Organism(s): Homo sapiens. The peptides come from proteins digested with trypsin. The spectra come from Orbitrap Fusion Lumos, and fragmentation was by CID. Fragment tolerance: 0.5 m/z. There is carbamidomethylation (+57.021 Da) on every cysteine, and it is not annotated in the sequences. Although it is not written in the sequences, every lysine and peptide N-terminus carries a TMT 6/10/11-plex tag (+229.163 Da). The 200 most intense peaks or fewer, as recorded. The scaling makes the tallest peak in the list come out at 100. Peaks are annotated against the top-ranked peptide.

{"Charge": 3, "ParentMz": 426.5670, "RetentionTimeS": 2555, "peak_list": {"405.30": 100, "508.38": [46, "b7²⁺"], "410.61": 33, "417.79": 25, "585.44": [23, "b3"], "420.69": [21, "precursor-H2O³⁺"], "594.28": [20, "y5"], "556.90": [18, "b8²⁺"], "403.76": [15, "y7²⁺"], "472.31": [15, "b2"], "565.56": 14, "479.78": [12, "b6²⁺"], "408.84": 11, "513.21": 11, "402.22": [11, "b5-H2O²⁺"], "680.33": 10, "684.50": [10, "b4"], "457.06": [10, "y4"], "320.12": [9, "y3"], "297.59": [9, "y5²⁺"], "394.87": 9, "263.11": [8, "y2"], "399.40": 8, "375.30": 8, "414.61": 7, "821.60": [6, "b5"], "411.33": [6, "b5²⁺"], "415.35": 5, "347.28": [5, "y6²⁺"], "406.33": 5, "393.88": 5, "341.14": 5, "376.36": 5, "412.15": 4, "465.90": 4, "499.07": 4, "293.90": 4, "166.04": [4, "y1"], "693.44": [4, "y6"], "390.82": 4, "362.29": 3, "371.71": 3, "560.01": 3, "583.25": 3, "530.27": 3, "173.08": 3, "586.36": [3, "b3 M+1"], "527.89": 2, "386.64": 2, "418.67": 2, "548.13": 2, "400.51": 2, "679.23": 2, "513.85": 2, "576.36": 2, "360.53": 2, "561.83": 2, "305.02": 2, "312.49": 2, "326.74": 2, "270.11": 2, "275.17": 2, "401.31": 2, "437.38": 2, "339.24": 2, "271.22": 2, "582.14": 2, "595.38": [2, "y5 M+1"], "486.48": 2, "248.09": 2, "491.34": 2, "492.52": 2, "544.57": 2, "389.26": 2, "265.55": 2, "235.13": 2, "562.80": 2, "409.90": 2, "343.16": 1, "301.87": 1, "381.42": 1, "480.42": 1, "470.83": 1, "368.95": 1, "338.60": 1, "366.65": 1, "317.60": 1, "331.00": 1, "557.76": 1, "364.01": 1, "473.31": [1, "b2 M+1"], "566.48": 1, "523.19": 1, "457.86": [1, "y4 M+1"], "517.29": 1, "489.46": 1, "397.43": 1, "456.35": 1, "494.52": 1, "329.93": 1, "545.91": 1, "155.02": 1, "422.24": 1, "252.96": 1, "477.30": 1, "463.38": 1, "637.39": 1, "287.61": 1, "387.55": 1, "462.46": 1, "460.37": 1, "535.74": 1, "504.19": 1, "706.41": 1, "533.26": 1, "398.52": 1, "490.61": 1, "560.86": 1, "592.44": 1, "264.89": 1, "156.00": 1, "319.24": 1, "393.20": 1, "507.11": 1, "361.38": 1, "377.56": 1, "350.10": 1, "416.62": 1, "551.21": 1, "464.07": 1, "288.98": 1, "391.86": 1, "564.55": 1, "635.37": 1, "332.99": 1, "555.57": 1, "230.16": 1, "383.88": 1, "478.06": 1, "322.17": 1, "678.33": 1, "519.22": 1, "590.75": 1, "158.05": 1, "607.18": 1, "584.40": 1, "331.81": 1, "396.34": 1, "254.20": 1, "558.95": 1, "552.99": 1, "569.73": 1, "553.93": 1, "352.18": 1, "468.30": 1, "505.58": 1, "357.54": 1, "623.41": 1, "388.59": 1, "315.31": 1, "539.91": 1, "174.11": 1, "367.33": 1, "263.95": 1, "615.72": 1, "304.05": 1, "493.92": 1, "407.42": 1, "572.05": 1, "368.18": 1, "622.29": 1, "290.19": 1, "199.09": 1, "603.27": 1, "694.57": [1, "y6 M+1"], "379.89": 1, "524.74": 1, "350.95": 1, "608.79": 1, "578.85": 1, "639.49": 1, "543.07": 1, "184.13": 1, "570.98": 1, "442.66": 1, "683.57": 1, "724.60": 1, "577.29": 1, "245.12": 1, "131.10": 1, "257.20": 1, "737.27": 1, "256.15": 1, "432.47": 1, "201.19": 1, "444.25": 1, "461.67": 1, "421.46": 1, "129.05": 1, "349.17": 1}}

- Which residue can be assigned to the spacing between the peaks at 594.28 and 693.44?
  The gap amounts to 99.16; the matching residue is valine (V) at residue mass 99.07.

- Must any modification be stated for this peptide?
  Yep: oxidation on M9.

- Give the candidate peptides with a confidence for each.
  LELVHHGPM(ox)
Confidence: 99%

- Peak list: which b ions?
  b2, b3, b4, b5, b6, b7 and b8.

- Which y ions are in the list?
  y1, y2, y3, y4, y5, y6 and y7.